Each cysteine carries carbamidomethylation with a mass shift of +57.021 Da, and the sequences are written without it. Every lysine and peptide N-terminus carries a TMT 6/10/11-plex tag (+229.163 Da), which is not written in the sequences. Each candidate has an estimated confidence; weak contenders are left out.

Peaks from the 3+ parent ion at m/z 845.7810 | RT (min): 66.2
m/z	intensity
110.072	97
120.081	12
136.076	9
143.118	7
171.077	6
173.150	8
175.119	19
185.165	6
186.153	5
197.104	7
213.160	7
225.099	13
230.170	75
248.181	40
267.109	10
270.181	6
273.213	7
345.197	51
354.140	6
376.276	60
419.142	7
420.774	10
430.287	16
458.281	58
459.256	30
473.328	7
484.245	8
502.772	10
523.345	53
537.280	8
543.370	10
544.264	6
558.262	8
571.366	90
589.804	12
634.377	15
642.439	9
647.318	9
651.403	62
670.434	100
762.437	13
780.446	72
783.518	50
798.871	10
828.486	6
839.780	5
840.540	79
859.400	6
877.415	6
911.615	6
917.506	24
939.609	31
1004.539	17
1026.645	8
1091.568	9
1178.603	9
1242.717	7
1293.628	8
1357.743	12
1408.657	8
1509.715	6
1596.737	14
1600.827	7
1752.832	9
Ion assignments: y(1) 376.28 | y(2) 523.35 | y(3) 651.40 | y(4) 780.45 | y(5) 917.51 | y(5) 2+ 459.26 | y(6) 1004.54 | y(6) 2+ 502.77 | y(7) 1091.57 | y(8) 1178.60 | y(8) 2+ 589.80 | y(9) 1293.63 | y(9) 2+ 647.32 | y(10) 1408.66 | y(11) 1509.72 | y(12) 1596.74 | y(12) 2+ 798.87 | y(14) 1752.83 | b(1) 345.20 | b(2) 458.28 | b(3) 571.37 | b(4) 670.43 | b(5) 783.52 | b(6) 840.54 | b(7) 939.61 | b(8) 1026.65 | b(10) 1242.72 | b(11) 1357.74 | y(3)-NH3 634.38 | y(4)-H2O 762.44 | y(7)-H2O 2+ 537.28 | b(14)-H2O 1600.83 | a(2) 430.29 | a(3) 543.37 | a(4) 642.44 | a(7) 911.62 | prec-H2O 3+ 839.78 | int. IV-CO 185.17 | int. SH-CO 197.10 | int. IV 213.16 | int. SH 225.10 | int. HE 267.11 | int. VLG 270.18 | int. SHE 354.14 | int. STDD 419.14 | immonium H 110.07 | immonium F 120.08 | whole tag 230.17
Leading candidate: DIIVLGVSTDDSSSHEQFK
Assignment confidence: 0.99
Could also be: none
Chemical formula: C105[13C]8H181N25[15N]2O38; Matched intensity: 89%; Backbone bonds with an ion: 18 of 18; Measured neutral mass: 2534.321 Da

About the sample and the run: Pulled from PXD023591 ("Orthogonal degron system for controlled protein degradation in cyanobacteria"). The sample material stems from Synechococcus elongatus PCC 7942 = FACHB-805. Sample conditions: strain: PCC 7942; method: TMT labelling, nanoLC-MS/MS Q Exactive HF-X, HCD DDA; mixed conditions: uninduced, 2 h induced, 4 h induced degron system (3 replicates each). Proteins were cut into peptides with trypsin.